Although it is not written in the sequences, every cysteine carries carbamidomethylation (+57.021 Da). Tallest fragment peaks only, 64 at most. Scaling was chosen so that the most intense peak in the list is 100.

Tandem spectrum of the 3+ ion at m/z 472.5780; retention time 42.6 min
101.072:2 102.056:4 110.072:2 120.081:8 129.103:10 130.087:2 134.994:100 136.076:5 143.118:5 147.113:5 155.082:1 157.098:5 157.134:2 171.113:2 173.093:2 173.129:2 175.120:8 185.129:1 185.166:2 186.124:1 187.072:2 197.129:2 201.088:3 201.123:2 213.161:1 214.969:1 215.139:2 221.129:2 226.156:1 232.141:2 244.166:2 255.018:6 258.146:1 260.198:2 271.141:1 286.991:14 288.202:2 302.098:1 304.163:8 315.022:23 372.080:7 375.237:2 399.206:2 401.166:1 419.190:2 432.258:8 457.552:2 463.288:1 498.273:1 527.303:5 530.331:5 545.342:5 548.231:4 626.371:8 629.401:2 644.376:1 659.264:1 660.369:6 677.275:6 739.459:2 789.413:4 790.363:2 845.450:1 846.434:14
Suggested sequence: KPMGLVLEEDER
Confidence: probable, 90%
Mods: none; Formula: C60H102N16O21S; Theoretical neutral mass: 1414.7126 Da; Explained intensity: 15%; Protein match: PDZ domain-containing protein (Esi_0082_0088, D8LTE7); Species: Ectocarpus siliculosus; Stretches of unproven order: K1-P2, M3-L5
Identified fragments:
  175.120 y1
  304.163 y2
  419.190 y3
  548.231 y4
  677.275 y5
  790.363 y6
  226.156 b2
  527.303 b5
  626.371 b6
  739.459 b7
  659.264 y5-H2O
  102.056 Imm-E

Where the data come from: Organism of origin: Ectocarpus siliculosus. Recorded for this sample: strain: Ec32; material: histones from isolated nuclei; extract: acid-extracted histones, SDS-PAGE gel band, protease digest. Enzyme: trypsin. MS/MS on Q Exactive HF-X, fragmentation by HCD.